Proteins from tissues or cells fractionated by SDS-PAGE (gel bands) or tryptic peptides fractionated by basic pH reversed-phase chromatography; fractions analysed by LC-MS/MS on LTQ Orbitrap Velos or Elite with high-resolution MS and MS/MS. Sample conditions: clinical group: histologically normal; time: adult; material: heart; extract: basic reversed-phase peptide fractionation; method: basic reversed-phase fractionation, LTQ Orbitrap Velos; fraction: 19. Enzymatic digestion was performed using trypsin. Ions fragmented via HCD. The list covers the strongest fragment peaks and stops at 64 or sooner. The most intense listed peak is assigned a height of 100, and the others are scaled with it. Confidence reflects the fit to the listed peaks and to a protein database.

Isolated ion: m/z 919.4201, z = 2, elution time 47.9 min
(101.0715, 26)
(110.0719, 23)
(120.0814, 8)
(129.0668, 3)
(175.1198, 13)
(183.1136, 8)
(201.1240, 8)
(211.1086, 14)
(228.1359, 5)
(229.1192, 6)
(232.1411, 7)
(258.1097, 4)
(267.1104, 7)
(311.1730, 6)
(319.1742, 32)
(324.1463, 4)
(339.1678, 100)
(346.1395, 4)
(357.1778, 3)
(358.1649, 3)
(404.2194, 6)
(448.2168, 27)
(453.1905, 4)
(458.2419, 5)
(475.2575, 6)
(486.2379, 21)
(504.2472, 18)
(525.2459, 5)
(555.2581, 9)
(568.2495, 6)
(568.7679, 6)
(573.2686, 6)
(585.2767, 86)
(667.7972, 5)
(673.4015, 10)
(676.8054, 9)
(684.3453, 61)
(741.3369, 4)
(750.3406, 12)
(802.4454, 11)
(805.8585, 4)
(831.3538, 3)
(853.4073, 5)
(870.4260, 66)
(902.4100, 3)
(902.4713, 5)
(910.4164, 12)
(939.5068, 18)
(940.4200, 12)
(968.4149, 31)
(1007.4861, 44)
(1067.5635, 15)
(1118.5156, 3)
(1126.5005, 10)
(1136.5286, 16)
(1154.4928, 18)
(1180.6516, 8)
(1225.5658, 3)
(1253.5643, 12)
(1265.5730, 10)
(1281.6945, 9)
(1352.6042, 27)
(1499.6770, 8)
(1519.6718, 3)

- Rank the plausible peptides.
  (pyro)-QVQFSEEHWVHESGR
Confidence: high
Other contenders: none

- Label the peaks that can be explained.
  339.1678: b3
585.2767: y5
870.4260: y7
684.3453: y6
1007.4861: y8
319.1742: y3
968.4149: b8
1352.6042: y11
448.2168: y4
101.0715: imm(Q)
110.0719: imm(H)
486.2379: b4
504.2472: y8^2
1154.4928: b9
1136.5286: y9
211.1086: b2
175.1198: y1
1253.5643: b10
940.4200: a8
750.3406: y12^2
910.4164: precursor-18^2
1265.5730: y10
1126.5005: a9
676.8054: y11^2
555.2581: b5-18
1499.6770: y12
183.1136: a2
120.0814: imm(F)
232.1411: y2
267.1104: int(EH)
573.2686: b5
568.2495: y5-17
311.1730: a3
568.7679: y9^2
458.2419: a4
667.7972: y11-18^2
853.4073: y7-17
228.1359: int(VQ)
805.8585: y13-17^2
453.1905: int(EHW)
324.1463: int(HW)
741.3369: y12-18^2
831.3538: b7
1118.5156: y9-18
1225.5658: a10
1519.6718: b12